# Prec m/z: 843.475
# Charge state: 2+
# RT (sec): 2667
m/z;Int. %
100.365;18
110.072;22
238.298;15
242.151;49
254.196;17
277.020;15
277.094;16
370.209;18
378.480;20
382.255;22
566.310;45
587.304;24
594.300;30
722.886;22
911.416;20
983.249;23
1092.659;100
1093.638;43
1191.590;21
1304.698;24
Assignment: LQQSHPLSATQIQVK(+8.01) (confidence 90%)
Chemical formula: C67[13C]6H124N20[15N]2O23 | Calculated monoisotopic mass: 1684.9352 Da | Matched intensity: 54% | Backbone bonds with an ion: 5 of 14 | Organism: Homo sapiens | Observed mass: 1684.935 Da | Order not shown by the fragments: L1-Q2, S4-H5, P6-I12, V14-K15
Ion assignments:
Imm-H 110.072
b2+ 242.151
y2+ 254.196
b3+ 370.209
y3+ 382.255
b11-H2O++ 587.304
b5+ 594.300
y10+ 1092.659
b12+ 1304.698

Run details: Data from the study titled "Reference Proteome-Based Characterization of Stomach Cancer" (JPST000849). Source organism: Homo sapiens. Quantitative proteomic characterization of stomach (gastric) cancer cell lines using a SILAC-labelled reference proteome as an internal standard. Several gastric cancer cell lines (SNU-1, SNU-5, SNU-16, MKN-45, MKN-74) were analysed with replicates and peptide fractionation. Recorded for this sample: strain: SNU-1; material: cells; health: stomach cancer; fraction: fraction 7. Digestion enzyme: trypsin. MS/MS on Q Exactive, fragmentation by HCD.